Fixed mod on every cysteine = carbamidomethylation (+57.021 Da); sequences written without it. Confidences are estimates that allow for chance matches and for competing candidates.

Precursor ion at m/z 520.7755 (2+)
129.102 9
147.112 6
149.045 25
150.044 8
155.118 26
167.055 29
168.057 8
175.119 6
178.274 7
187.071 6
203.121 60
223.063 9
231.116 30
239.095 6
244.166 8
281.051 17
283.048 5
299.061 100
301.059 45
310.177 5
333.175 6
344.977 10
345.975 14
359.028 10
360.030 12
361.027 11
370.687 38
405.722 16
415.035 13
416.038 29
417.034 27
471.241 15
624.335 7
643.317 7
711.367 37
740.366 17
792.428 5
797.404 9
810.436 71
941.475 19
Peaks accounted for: 147.112 = y(1), 333.175 = y(3), 624.335 = y(5), 711.367 = y(6), 810.436 = y(7), 405.722 = y(7)(2+), 941.475 = y(8), 471.241 = y(8)(2+), 231.116 = b(2), 129.102 = y(1)-18, 792.428 = y(7)-18, 203.121 = a(2)
Ranked matches:
#1 VMVSYKGEK	99%
Chemical formula: C46H77N11O14S | Monoisotopic mass: 1039.5372 Da | Share of listed intensity explained: 36% | Backbone bonds with an ion: 6 of 8 | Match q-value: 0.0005 | Measured neutral mass: 1039.536 Da | Residues the ladder does not order: Y5-K6, G7-E8

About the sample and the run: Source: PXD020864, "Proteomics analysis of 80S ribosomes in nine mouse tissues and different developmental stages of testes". The sample was taken from Mus musculus. Sample details: material: testis; time: adult; extract: 80S ribosome (monosome) proteins. Protease: trypsin. Spectra were acquired by HCD fragmentation; the instrument was Orbitrap Fusion Lumos.